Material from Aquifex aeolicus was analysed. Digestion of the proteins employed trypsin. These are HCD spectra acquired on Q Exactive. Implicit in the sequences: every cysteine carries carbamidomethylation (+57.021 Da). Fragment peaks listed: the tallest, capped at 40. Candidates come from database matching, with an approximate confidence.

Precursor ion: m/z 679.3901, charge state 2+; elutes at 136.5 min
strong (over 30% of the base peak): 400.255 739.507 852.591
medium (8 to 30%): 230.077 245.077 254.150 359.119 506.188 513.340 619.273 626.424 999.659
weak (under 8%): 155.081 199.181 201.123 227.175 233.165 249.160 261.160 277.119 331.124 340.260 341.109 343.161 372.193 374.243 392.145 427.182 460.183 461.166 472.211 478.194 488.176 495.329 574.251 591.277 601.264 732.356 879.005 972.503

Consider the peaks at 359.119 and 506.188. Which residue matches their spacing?
The gap amounts to 147.069; the matching residue is phenylalanine (F) at residue mass 147.068.

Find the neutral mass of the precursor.
The m/z less the proton mass (1.00728), all multiplied by 2, is 1356.766 Da.

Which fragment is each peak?
mz,ion
400.26,y4
513.34,y5 +L
626.42,y6 +I
739.51,y7 +I
852.59,y8 +L
999.66,y9 +F
230.08,b3 +GGD
359.12,b4 +E
506.19,b5 +F
619.27,b6 +L
732.36,b7 +I
341.11,b4-H2O
488.18,b5-H2O
601.26,b6-H2O
331.12,a4
478.19,a5
591.28,a6
155.08,internal PG
199.18,internal LI-CO
227.18,internal LI
233.17,internal FL-CO
245.08,internal DE
254.15,internal PGV
261.16,internal FL
277.12,internal EF
340.26,internal LII
374.24,internal FLI
392.15,internal DEF

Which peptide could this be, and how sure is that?
* GGDEFLIILPGVK [almost certain, 99%]

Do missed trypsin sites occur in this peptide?
There are none.

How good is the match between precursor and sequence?
m/z (calc) = 679.3899; error = +0.3 ppm.

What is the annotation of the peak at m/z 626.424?
The peak at m/z 626.424 is assigned to y6, which represents the last 6 residues (ILPGVK), charge 1+.

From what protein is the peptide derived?
diguanylate cyclase (aq_689, O66912), residues 256 to 268.